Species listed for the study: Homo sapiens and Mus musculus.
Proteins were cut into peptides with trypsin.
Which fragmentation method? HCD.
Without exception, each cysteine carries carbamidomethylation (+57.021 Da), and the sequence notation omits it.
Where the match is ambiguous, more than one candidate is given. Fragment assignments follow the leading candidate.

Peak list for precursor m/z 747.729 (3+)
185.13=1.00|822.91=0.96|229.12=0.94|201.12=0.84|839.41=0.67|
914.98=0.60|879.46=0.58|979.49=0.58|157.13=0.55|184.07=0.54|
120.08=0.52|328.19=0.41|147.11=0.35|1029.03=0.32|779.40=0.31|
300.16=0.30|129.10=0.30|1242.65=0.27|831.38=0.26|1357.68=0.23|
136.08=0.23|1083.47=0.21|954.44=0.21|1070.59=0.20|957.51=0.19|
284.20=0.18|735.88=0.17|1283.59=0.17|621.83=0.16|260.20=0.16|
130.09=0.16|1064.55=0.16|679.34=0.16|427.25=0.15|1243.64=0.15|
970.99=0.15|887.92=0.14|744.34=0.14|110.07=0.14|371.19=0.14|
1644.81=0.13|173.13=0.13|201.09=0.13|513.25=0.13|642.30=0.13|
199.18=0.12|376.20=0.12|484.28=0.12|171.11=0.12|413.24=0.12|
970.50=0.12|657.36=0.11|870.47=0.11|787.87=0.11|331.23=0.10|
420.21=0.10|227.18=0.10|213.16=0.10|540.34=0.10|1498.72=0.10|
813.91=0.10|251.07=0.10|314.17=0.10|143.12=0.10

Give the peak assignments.
129.10: y1-H2O
130.09: y1-NH3
136.08: imm(Y)
143.12: int AV-CO
147.11: y1
157.13: a2
171.11: int AV
173.13: int LS-CO
185.13: b2
201.09: int EA
201.12: int LS
260.20: y2
284.20: b3
300.16: int AVE
314.17: int EAL
331.23: y3
371.19: int AVEA
413.24: b4
484.28: b5
621.83: y11 2+
657.36: y5
679.34: y12 2+
735.88: y13 2+
779.40: y14 2+
813.91: y15-H2O 2+
822.91: y15 2+
879.46: y16 2+
914.98: y17 2+
957.51: y8
970.50: y18-H2O 2+
970.99: y18-NH3 2+
979.49: y18 2+
1029.03: y19 2+
1064.55: y20 2+
1070.59: y9
1242.65: y11
1357.68: y12
1644.81: y15

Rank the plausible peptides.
{"LAVEALSSLDGDLSGRYYALK": "99%"}
Apparently also in the isolation window: DLVVLLFETALLSSGFSLEDPQTHSNR (4+), giving b2 229.12, b3 328.19, y3 376.20, b4 427.25, y4 513.25, b5 540.34, y7 839.41, y8 954.44